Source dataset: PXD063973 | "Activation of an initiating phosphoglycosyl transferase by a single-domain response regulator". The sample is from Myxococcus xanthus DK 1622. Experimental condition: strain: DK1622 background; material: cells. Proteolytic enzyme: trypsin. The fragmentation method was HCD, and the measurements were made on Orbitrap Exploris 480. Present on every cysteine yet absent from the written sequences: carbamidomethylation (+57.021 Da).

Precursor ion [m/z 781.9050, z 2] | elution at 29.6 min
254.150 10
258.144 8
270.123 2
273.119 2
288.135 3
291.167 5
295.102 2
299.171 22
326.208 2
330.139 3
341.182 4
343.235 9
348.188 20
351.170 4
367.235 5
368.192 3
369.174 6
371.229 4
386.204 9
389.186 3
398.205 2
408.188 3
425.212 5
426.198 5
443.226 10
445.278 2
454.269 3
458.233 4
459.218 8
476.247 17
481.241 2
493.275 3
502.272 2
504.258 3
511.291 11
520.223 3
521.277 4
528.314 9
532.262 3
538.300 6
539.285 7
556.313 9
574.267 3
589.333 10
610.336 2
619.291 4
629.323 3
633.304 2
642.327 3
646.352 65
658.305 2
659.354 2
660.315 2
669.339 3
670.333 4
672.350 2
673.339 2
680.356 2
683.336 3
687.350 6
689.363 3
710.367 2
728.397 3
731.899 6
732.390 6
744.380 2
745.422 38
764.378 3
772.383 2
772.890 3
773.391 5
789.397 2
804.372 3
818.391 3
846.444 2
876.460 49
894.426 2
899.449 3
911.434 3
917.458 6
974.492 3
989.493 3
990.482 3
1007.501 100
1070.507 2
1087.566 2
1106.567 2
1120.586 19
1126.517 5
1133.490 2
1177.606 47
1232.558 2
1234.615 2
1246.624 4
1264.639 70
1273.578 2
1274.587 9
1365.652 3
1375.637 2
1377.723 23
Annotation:
| m/z | ion |
|---|---|
| 258.144 | int(LSG) |
| 273.119 | int(QGS) |
| 291.167 | y3 |
| 299.171 | b3 |
| 330.139 | int(QGSG) |
| 348.188 | y4 |
| 368.192 | b4-H2O |
| 369.174 | b4-NH3 |
| 371.229 | int(LSGI) |
| 386.204 | b4 |
| 389.186 | int(SGIM) |
| 425.212 | b5-H2O |
| 426.198 | b5-NH3 |
| 443.226 | b5 |
| 458.233 | y5-H2O |
| 459.218 | y5-NH3 |
| 476.247 | y5 |
| 504.258 | y10 2+ |
| 528.314 | a6 |
| 538.300 | b6-H2O |
| 539.285 | b6-NH3 |
| 556.313 | b6 |
| 589.333 | y6 |
| 629.323 | y7-NH3 |
| 646.352 | y7 |
| 659.354 | a7 |
| 669.339 | b7-H2O |
| 680.356 | y14-H2O 2+ |
| 687.350 | b7 |
| 689.363 | y14 2+ |
| 728.397 | y8-NH3 |
| 745.422 | y8 |
| 773.391 | prec-NH3 2+ |
| 818.391 | b8 |
| 876.460 | y9 |
| 899.449 | b9-H2O |
| 917.458 | b9 |
| 989.493 | y10-H2O |
| 990.482 | y10-NH3 |
| 1007.501 | y10 |
| 1087.566 | b11 |
| 1120.586 | y11 |
| 1177.606 | y12 |
| 1246.624 | y13-H2O |
| 1264.639 | y13 |
| 1377.723 | y14 |
Hits:
- GQLSGIMMVGLQGSGK (99%)
Formula: C65H115N19O21S2
Explained intensity: 78%
Bonds covered: 12 of 15
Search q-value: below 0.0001
From protein: Signal recognition particle protein (ffh, Q1D2W0)
Organism: Myxococcus xanthus